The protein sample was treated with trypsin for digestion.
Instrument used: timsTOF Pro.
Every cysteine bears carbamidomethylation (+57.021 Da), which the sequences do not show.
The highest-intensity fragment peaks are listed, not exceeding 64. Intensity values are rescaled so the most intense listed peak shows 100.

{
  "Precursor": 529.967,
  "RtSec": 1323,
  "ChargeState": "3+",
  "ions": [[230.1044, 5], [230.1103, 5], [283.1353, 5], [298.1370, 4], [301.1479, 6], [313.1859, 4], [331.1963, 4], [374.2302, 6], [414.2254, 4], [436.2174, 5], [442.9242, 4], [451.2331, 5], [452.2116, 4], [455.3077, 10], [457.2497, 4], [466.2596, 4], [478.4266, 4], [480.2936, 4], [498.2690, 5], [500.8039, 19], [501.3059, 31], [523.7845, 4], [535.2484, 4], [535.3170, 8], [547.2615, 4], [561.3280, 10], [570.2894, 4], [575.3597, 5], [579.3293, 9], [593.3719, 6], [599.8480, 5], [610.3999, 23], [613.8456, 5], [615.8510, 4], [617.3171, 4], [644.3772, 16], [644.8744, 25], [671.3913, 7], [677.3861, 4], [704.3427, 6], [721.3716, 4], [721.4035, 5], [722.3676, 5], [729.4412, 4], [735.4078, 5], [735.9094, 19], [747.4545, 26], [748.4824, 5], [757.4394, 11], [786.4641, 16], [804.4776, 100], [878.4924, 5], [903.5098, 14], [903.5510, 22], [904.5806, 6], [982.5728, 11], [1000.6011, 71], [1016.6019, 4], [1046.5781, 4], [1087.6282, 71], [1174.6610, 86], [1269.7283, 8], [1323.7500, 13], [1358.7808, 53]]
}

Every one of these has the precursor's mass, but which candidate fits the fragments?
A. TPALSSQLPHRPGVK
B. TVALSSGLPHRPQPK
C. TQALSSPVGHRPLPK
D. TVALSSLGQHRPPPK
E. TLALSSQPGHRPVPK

C, namely TQALSSPVGHRPLPK.

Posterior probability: 99%
Fragment ions:
b2 230.1103
b3-H2O 283.1353
b3 301.1479
QAL internal 313.1859
y6++ 374.2302
b4 414.2254
y9++ 500.8039
y10-H2O++ 535.3170
b6-H2O 570.2894
y11-NH3++ 579.3293
y5-NH3 593.3719
y5 610.3999
y12++ 644.3772
y12++ isotope 644.8744
y13-NH3++ 671.3913
b14++ 721.4035
y14-NH3++ 735.4078
y6 747.4545
y7 804.4776
y8 903.5510
y9 1000.6011
y10 1087.6282
y11 1174.6610
y12-H2O 1269.7283
y13 1358.7808